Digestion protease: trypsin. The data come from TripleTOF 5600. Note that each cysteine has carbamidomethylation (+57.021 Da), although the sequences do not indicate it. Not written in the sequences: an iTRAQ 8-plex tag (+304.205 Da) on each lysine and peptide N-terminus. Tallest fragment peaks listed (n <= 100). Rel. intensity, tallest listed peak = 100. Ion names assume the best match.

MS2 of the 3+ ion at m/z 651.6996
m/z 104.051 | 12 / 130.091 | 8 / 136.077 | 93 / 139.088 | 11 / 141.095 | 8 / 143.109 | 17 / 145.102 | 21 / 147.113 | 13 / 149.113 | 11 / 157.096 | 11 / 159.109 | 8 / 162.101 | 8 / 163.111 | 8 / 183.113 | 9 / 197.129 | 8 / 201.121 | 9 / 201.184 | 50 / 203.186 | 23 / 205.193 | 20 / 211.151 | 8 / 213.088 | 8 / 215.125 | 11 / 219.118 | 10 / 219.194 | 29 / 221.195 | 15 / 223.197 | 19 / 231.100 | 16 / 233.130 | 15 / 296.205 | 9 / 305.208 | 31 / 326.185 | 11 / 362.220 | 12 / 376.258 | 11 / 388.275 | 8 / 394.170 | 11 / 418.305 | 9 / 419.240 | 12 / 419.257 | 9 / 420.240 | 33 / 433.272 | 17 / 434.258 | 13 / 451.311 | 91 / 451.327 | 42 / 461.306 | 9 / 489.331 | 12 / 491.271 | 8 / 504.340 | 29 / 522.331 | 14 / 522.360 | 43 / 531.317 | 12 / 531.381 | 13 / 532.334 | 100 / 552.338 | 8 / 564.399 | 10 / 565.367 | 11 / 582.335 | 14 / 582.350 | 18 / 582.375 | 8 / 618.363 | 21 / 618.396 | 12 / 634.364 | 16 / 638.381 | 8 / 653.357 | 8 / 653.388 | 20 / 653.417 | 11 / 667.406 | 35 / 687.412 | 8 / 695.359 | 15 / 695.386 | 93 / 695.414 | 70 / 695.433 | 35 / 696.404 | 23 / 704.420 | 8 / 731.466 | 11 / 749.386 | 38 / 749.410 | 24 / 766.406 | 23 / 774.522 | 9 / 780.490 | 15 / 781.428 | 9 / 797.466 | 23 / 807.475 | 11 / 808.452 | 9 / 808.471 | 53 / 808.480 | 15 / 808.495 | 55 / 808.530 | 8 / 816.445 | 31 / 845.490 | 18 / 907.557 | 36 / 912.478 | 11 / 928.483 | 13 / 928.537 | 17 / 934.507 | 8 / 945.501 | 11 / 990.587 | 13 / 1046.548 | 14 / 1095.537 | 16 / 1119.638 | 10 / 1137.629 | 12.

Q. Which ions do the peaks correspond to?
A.
* 451.311 = y1+ +K
* 522.360 = y2+ +A
* 653.388 = y3+ +M
* 816.445 = y4+ +Y
* 945.501 = y5+ +E
* 1046.548 = y6+ +T
* 419.257 = b2+ +GG
* 532.334 = b3+ +L
* 695.414 = b4+ +Y
* 808.480 = b5+ +I
* 907.557 = b6+ +V
* 1137.629 = b8+ +TE
* 928.483 = y5-NH3+
* 990.587 = b7-H2O+
* 1119.638 = b8-H2O+
* 504.340 = a3+
* 667.406 = a4+
* 780.490 = a5+
* 104.051 = imm(M)
* 136.077 = imm(Y)

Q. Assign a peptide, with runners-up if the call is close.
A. GGLYIVTEYMAK
Est. probability: 0.99

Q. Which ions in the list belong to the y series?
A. y1, y2, y3, y4, y5 and y6.

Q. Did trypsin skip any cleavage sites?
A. None were missed.